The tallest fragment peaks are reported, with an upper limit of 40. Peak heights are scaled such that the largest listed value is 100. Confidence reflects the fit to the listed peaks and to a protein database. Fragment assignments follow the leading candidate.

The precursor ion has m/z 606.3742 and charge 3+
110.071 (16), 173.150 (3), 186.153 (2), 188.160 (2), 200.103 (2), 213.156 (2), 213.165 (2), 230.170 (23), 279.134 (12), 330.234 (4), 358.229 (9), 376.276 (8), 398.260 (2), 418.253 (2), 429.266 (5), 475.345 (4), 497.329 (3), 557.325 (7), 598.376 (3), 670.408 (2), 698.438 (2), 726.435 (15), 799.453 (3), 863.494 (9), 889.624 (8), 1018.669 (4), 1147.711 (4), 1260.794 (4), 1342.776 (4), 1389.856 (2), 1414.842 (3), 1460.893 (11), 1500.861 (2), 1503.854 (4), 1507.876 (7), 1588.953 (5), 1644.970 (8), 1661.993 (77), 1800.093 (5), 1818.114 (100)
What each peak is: 376.276 = y1, 475.345 = y2, 889.624 = y4, 1018.669 = y5, 1147.711 = y6, 1260.794 = y7, 358.229 = b1, 429.266 = b2, 557.325 = b3, 670.408 = b4, 799.453 = b5, 1342.776 = b8, 330.234 = a1, 230.170 = cleaved tag
Likeliest peptide: [+229.1629]-QAQLEEGK[+229.1629]VK[+229.1629]
Estimated confidence: 0.99
Mods: a TMT 6/10/11-plex tag on the N-terminus, a TMT 6/10/11-plex tag on K8 and a TMT 6/10/11-plex tag on K10
Precursor mass error: -1.1 ppm
Cleavages seen: 8 of 9
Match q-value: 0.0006

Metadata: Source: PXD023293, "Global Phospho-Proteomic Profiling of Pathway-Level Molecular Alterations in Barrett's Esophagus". The sample was sourced from Homo sapiens. Sample details: material: esophageal biopsy; multiplexed: Barrett's esophagus, paired adjacent normal and non-Barrett's control biopsies. The protease here was trypsin. Instrument | Q Exactive HF-X. Peaks come from MaxQuant's processed lists, in which most multiply charged fragments are given as 1+.